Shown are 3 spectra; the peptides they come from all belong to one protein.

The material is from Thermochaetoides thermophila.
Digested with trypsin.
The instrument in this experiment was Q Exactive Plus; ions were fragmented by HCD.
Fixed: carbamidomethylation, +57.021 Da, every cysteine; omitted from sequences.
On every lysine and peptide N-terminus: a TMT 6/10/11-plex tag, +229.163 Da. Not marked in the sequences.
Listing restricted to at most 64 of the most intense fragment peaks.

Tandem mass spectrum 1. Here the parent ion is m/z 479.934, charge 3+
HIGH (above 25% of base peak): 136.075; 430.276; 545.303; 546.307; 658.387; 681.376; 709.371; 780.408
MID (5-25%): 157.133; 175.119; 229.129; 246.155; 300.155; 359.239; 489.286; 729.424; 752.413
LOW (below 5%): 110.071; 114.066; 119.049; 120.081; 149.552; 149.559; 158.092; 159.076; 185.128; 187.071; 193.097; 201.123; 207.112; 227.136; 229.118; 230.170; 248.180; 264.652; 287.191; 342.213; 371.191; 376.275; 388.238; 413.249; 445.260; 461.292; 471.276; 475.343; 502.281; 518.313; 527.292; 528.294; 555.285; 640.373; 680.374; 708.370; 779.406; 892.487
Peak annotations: 175.119: y1, 246.155: y2, 359.239: y3, 430.276: y4, 545.303: y5, 658.387: y6, 729.424: y7, 892.487: y8, 287.191: b1, 388.238: b2, 489.286: b3, 546.307: b4, 709.371: b5, 780.408: b6, 158.092: y1-NH3, 229.129: y2-NH3, 342.213: y3-NH3, 413.249: y4-NH3, 527.292: y5-H2O, 640.373: y6-H2O, 471.276: b3-H2O, 528.294: b4-H2O, 461.292: a3, 518.313: a4, 681.376: a5, 752.413: a6, 157.133: internal AI-CO, 159.076: internal TG, 185.128: internal AI, 187.071: internal DA, 201.123: internal ID-CO, 229.118: internal ID, 300.155: internal AID, 371.191: internal AIDA, 136.075: imm. Y, 230.170: intact tag
Interpretation: GTTGYAIDALAR (0.99)

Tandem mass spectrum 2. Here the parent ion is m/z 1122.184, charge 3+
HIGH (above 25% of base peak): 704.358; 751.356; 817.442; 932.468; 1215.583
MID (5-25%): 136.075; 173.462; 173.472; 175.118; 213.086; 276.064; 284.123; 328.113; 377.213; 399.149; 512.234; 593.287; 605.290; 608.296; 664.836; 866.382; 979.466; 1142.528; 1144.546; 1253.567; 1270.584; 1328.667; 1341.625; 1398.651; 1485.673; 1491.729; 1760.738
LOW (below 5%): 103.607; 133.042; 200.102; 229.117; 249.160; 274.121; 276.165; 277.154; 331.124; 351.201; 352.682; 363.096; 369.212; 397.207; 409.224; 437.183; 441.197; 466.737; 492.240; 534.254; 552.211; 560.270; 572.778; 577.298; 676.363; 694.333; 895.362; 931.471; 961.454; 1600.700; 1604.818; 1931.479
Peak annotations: 175.118: y1, 276.165: y2, 377.213: y3, 492.240: y4, 593.287: y5, 694.333: y6, 751.356: y7, 866.382: y8, 979.466: y9, 1142.528: y10, 1270.584: y11, 1341.625: y12, 1398.651: y13, 1485.673: y14, 1600.700: y15, 1760.738: y16, 534.254: b3, 605.290: b4, 704.358: b5, 817.442: b6, 932.468: b7, 1144.546: b9, 1215.583: b10, 1328.667: b11, 1491.729: b12, 1604.818: b13, 961.454: y9-H2O, 1253.567: y11-NH3, 577.298: a4, 676.363: a5, 200.102: internal AQ, 213.086: internal DP, 229.117: internal ID, 249.160: internal IY-CO, 274.121: internal LC, 276.064: internal CD, 277.154: internal IY, 284.123: internal PDA, 328.113: internal DPD, 331.124: internal DSGA, 363.096: internal CDS, 397.207: internal PDAI, 399.149: internal DPDA, 437.183: internal YLC, 441.197: internal IDPD, 552.211: internal YLCD, 560.270: internal PDAIY, 133.042: imm. C(cam), 136.075: imm. Y
Interpretation: GSCAVIDPDAIYLCDSGAQYLDGTTDTTR (0.99)

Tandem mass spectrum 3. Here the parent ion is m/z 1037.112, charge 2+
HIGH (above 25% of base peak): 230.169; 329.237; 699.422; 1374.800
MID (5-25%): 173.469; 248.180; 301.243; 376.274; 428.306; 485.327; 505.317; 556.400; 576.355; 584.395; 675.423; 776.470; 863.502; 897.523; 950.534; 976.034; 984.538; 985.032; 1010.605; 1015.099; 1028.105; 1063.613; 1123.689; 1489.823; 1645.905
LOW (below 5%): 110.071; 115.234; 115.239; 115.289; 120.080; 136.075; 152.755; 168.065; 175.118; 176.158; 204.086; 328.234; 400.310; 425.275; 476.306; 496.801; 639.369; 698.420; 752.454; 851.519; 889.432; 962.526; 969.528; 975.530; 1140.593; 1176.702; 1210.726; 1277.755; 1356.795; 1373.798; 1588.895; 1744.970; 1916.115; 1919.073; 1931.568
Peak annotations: 376.274: y1, 505.317: y2, 576.355: y3, 675.423: y4, 776.470: y5, 863.502: y6, 950.534: y7, 1063.613: y8, 1176.702: y9, 1277.755: y10, 1374.800: y11, 1489.823: y12, 1588.895: y13, 1645.905: y14, 1744.970: y15, 329.237: b1, 428.306: b2, 485.327: b3, 584.395: b4, 699.422: b5, 897.523: b7, 1010.605: b8, 1123.689: b9, 1210.726: b10, 1356.795: y11-H2O, 301.243: a1, 400.310: a2, 556.400: a4, 1028.105: precursor-H2O^2, 425.275: internal PTLI, 230.169: intact tag
Interpretation: VVGVDPTLISSTVAEK (0.99)

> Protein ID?
Probable Xaa-Pro aminopeptidase P (CTHT_0022480, G0S4E0, Chaetomium thermophilum).

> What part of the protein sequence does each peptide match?
VVGVDPTLISSTVAEK (210-225), GSCAVIDPDAIYLCDSGAQYLDGTTDTTR (497-525), GTTGYAIDALAR (558-569).

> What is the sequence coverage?
That is 57 of 714 residues, so 8%.